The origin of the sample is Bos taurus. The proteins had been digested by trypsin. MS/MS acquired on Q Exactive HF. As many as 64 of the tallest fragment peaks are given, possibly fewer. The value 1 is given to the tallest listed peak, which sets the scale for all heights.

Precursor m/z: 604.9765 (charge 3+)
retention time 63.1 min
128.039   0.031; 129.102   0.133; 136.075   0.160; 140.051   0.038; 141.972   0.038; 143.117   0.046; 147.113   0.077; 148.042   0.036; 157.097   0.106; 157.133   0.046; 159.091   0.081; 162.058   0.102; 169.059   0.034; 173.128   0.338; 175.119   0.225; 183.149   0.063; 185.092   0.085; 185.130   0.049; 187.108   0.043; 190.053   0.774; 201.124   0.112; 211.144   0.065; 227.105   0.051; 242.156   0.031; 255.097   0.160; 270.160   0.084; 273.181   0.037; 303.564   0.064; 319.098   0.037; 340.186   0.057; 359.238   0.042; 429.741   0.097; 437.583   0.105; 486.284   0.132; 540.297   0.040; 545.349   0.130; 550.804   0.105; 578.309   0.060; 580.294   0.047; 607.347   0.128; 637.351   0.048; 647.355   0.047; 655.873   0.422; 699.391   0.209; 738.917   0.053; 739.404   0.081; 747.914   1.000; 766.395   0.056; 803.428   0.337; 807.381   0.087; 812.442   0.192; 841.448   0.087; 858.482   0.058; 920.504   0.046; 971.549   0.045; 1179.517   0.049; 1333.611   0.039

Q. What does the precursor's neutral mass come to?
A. 1811.908 Da, from (m/z − 1.00728) × 3.

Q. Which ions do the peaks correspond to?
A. y1 at 175.12 | y4 at 545.35 | y4^2 at 273.18 | y7 at 858.48 | y7^2 at 429.74 | y8 at 971.55 | y8^2 at 486.28 | y9^2 at 550.80 | y10^2 at 607.35 | y11^2 at 655.87 | y12^2 at 699.39 | y13^2 at 747.91 | y14^2 at 812.44 | b1 at 190.05 | b2 at 319.10 | y7-NH3 at 841.45 | y11-NH3^2 at 647.36 | y13-H2O^2 at 738.92 | y13-NH3^2 at 739.40 | y14-H2O^2 at 803.43 | b2-CH4SO at 255.10 | a1 at 162.06 | int(PS-CO) at 157.10 | int(PL-CO) at 183.15 | int(PS) at 185.09 | int(PL) at 211.14 | int(PLE) at 340.19 | int(PSPLEL) at 637.35

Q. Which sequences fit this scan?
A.
- [Acetyl]-M[Oxidation]EPSPLELPTDTLRR [99%]

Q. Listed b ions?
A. b1 and b2.

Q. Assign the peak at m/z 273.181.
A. You are looking at y4^2 at m/z 273.181, which corresponds to the last 4 residues (TLRR), charge 2+.

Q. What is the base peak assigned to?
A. That's y13^2 at m/z 747.914, in other words the last 13 residues (PSPLELPTDTLRR), charge 2+.